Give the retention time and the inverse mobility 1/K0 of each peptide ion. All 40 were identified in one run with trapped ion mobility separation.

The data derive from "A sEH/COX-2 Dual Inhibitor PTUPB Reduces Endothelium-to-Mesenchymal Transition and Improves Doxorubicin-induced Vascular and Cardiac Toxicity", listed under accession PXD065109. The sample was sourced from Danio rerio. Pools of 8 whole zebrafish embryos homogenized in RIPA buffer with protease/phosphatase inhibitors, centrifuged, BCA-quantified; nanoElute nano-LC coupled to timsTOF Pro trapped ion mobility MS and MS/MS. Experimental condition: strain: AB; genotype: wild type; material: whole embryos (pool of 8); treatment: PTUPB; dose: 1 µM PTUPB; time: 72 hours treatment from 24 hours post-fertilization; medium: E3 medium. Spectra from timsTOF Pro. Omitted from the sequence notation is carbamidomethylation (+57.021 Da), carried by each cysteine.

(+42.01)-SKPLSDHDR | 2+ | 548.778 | 17.9 min | 0.839
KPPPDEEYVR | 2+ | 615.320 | 21.8 min | 0.896
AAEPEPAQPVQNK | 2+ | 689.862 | 21.6 min | 0.912
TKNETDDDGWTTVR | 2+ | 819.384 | 26.4 min | 1.024
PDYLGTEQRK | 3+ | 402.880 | 22.5 min | 0.718
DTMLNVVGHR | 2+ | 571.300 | 31.8 min | 0.870
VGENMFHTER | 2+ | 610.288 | 26.7 min | 0.931
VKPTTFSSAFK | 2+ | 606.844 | 31.1 min | 0.883
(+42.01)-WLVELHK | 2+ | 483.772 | 32.0 min | 0.805
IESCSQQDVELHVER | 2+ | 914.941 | 58.0 min | 1.071
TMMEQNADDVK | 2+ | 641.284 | 23.4 min | 0.897
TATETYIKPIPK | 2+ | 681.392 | 28.9 min | 0.971
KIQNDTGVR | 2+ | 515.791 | 17.2 min | 0.802
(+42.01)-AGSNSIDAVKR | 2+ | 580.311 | 24.5 min | 0.886
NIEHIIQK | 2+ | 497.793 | 25.4 min | 0.808
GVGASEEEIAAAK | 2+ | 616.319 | 26.1 min | 0.904
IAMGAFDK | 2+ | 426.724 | 31.0 min | 0.739
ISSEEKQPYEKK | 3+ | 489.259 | 17.7 min | 0.742
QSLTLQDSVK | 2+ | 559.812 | 29.7 min | 0.847
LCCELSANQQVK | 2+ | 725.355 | 26.8 min | 0.948
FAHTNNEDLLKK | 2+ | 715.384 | 24.3 min | 0.986
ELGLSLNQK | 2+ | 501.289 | 34.2 min | 0.820
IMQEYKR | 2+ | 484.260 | 19.4 min | 0.804
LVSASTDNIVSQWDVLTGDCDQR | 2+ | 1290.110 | 66.4 min | 1.263
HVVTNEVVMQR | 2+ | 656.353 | 25.4 min | 0.916
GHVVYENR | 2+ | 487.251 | 17.8 min | 0.801
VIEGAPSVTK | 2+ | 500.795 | 25.2 min | 0.804
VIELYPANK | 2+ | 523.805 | 34.0 min | 0.827
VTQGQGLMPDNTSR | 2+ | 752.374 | 26.8 min | 0.960
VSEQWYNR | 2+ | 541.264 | 27.0 min | 0.819
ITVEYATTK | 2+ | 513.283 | 27.2 min | 0.813
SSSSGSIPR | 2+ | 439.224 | 18.6 min | 0.743
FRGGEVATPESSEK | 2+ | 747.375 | 22.6 min | 0.945
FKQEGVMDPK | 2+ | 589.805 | 23.5 min | 0.875
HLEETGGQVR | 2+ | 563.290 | 18.6 min | 0.839
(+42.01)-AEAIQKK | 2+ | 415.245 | 20.3 min | 0.751
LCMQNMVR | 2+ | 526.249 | 31.9 min | 0.843
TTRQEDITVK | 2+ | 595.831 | 20.6 min | 0.897
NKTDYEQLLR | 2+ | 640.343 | 31.7 min | 0.894
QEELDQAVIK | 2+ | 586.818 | 30.4 min | 0.878